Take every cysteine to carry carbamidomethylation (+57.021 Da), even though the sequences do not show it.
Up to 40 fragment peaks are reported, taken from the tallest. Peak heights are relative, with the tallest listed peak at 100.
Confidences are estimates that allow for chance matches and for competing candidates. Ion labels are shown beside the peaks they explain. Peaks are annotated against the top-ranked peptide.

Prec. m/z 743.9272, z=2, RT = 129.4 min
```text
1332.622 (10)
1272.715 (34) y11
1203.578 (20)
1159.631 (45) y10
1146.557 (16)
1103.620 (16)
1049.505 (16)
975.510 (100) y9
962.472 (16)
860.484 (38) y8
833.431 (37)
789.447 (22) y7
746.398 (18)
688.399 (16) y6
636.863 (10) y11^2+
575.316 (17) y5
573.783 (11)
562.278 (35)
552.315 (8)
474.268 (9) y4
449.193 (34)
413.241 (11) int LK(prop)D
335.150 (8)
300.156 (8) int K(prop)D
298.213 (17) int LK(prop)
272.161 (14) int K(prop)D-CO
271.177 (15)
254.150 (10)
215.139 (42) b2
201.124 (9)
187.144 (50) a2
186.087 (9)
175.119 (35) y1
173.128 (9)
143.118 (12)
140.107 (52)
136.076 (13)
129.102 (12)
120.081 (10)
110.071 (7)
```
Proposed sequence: TILK(prop)DATLTALDR [0.90]
Formula: C65H115N17O22
Monoisotopic mass: 1485.8403 Da
Mass error: -0.3 ppm
Share of listed intensity explained: 54%
Bond coverage: 9 of 12
Source protein: Trifunctional enzyme subunit alpha, mitochondrial (HADHA, P40939)
Location: 387-399
Order not fixed by the main ion series: T1-I2, A10-D12

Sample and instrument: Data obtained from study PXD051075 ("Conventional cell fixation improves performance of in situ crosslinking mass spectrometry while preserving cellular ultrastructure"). The study covers Escherichia coli and Homo sapiens. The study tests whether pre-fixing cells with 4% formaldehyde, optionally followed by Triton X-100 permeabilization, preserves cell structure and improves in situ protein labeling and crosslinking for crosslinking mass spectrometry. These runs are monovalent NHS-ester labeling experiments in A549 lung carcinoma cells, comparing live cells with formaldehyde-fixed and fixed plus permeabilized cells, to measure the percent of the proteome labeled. The proteins were cleaved with trypsin. Acquisition: HCD on Orbitrap Eclipse.